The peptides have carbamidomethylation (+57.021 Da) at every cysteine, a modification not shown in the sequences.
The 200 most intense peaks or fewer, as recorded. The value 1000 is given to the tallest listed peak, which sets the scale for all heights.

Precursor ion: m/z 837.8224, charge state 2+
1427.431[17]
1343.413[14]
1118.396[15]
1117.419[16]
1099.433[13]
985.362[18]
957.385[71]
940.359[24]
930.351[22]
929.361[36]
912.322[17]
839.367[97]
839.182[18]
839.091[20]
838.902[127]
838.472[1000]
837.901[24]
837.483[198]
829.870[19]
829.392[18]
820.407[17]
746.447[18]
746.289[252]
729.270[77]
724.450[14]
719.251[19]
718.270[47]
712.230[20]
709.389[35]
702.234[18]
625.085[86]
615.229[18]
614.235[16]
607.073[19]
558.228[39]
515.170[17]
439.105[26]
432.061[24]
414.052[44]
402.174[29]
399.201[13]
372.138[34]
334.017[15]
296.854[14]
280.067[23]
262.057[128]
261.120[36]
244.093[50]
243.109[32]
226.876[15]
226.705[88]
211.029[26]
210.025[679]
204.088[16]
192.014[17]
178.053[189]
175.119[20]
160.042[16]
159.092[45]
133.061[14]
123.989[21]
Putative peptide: AGDWQCPNPGCGNQN
Assignment confidence: probable, 90%
Next best: none
Elemental formula: C66H95N23O25S2
Calculated monoisotopic mass: 1673.6311 Da
Error: -0.5 ppm
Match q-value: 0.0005
Source protein: RNA-binding protein EWS (EWSR1, Q01844)
Residues: 519-533
Observed mass: 1673.630 Da
Interpreted peaks:
133.061  y1
159.092  immonium W
243.109  y2-H2O
244.093  b3
261.120  y2
372.138  int CPN
558.228  b5
614.235  int PGCGNQ
718.270  b6
729.270  y7-NH3
746.289  y7
929.361  b8
940.359  y9-NH3
957.385  y9
1117.419  y10

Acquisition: This one is from Homo sapiens. Sample details: material: cell lysate immunoprecipitate; genotype: USP20-Flag overexpression; treatment: anti-Flag (USP20-Flag) pull-down. Digestion was done with trypsin. Acquisition instrument: Orbitrap Exploris 480. The software merged each recognised isotope cluster into one peak at charge 1.